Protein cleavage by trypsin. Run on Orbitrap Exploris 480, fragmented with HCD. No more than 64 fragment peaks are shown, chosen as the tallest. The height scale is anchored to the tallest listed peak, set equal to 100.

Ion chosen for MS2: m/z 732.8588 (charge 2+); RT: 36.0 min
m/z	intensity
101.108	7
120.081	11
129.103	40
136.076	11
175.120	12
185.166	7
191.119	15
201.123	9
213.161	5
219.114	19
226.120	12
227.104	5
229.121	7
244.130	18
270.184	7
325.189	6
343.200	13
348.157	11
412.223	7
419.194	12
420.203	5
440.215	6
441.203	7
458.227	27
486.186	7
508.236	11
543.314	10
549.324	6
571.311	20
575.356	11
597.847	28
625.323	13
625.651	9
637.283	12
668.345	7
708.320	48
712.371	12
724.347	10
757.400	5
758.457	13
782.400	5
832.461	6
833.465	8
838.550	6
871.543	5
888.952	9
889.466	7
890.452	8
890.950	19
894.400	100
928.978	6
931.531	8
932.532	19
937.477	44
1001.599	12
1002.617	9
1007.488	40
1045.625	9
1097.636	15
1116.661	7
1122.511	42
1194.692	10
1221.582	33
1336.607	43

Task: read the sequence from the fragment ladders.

The precursor has m/z 732.8588 and charge 2+, which gives a neutral mass of 1463.703 Da.

y-ion ladder, read starting at the C-terminus, from H2O plus a proton (19.018):
y1 175.120: +156.102 = R
y 508.236: +333.116 = a mass that would fit M(+15.99) + W
y 637.283: +129.047 = E
y 708.320: +71.037 = A
y 894.400: +186.080 = W
y 1007.488: +113.088 = L/I
y 1122.511: +115.023 = D
y 1221.582: +99.071 = V
y 1336.607: +115.025 = D
Last y -> MH+ (whole peptide): 128.10 = K

b series, N-terminal end first, starting from the mass of a proton (1.007):
b2 244.130: +243.123 = a mass that would fit D + K, or R + S
b3 343.200: +99.070 = V
b4 458.227: +115.027 = D
b5 571.311: +113.084 = L/I

These singly charged ions give only part of the sequence: KDVDLWAE<333.116>R. Mass does not tell L from I, so L stands for either.

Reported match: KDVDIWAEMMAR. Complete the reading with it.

The gap of 333.116 is MMA, calculated 333.118.
Whole peptide: calculated 1463.690 Da, measured 1463.703.

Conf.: very high
Assignments: a1 = 101.108, y1 = 175.120, int. DI-28 = 201.123, b2-18 = 226.120, b2-17 = 227.104, int. DI = 229.121, b2 = 244.130, b3-18 = 325.189, b3 = 343.200, b4-18 = 440.215, b4-17 = 441.203, b4 = 458.227, y4 = 508.236, a5 = 543.314, b5 = 571.311, y5 = 637.283, y6 = 708.320, p-17(2+) = 724.347, y7 = 894.400, y8 = 1007.488, y9 = 1122.511, y10 = 1221.582, y11 = 1336.607